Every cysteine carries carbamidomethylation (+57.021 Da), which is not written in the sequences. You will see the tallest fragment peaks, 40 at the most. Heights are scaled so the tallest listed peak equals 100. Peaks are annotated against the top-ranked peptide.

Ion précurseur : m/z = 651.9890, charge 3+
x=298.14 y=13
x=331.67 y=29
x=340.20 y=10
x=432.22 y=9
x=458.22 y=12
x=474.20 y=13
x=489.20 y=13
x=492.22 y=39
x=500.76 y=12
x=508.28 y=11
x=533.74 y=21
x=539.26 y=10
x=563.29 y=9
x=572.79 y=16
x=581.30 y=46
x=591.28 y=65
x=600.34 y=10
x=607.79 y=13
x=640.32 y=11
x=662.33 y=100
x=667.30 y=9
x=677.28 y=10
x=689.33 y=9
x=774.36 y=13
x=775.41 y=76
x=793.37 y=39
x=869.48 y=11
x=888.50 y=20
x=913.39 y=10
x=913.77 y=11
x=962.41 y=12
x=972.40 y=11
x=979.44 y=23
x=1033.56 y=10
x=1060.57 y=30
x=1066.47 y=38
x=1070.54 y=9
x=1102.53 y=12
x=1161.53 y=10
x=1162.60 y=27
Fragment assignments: no assignments
Possible peptides: unidentified

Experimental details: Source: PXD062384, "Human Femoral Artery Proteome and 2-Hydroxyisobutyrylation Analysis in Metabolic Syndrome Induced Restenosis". Source species: Homo sapiens. Tissue ground in liquid nitrogen, lysed in Triton X-100 buffer with protease inhibitors, acetone precipitated, trypsin digested, reduced and alkylated, desalted on Strata X SPE; Khib peptide enrichment for the modification analysis; timsTOF Pro LC-MS/MS. Proteolysis was carried out with trypsin. For these measurements the instrument was timsTOF Pro. Where isotope peaks gave a fragment's charge, it was converted to its singly charged m/z.